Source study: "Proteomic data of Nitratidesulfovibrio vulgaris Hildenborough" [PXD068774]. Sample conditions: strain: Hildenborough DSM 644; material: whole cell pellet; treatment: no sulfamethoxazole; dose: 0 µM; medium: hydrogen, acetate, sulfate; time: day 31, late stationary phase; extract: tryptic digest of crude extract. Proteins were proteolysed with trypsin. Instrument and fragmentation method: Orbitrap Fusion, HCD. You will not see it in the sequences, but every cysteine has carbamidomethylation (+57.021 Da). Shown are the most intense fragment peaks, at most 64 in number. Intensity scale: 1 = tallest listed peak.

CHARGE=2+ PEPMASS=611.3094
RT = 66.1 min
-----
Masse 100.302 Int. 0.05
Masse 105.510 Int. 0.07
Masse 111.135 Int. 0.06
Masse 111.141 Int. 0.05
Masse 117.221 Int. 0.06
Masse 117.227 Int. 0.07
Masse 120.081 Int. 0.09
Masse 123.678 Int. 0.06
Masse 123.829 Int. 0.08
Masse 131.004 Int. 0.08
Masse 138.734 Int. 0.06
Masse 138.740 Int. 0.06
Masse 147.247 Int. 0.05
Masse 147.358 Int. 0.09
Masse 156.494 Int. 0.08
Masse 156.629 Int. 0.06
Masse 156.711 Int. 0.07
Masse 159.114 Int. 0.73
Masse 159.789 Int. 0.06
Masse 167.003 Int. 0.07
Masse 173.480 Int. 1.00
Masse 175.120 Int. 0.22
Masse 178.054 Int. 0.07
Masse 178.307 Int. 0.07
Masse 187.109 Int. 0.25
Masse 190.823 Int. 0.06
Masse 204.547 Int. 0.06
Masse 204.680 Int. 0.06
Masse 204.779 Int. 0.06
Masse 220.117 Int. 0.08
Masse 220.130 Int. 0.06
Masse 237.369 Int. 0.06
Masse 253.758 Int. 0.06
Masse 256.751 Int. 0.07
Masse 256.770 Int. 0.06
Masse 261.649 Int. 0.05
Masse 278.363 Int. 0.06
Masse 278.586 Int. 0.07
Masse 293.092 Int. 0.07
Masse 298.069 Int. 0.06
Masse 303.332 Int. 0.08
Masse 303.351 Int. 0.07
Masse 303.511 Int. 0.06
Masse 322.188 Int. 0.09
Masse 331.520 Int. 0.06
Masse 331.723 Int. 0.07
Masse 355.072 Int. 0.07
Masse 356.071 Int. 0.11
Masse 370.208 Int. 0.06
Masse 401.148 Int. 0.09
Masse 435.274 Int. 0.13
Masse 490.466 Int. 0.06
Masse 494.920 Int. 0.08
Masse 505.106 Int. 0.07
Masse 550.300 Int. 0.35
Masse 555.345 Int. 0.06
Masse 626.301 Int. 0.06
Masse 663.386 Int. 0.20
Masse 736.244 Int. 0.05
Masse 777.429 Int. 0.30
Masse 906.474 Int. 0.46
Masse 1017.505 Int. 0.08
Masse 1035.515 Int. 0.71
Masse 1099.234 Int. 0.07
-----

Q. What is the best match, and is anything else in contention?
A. SVEENLDLFR, near certain

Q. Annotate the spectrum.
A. 120.081 immonium F | 159.114 a(2) | 175.120 y(1) | 187.109 b(2) | 322.188 y(2) | 435.274 y(3) | 550.300 y(4) | 663.386 y(5) | 777.429 y(6) | 906.474 y(7) | 1017.505 y(8)-H2O | 1035.515 y(8)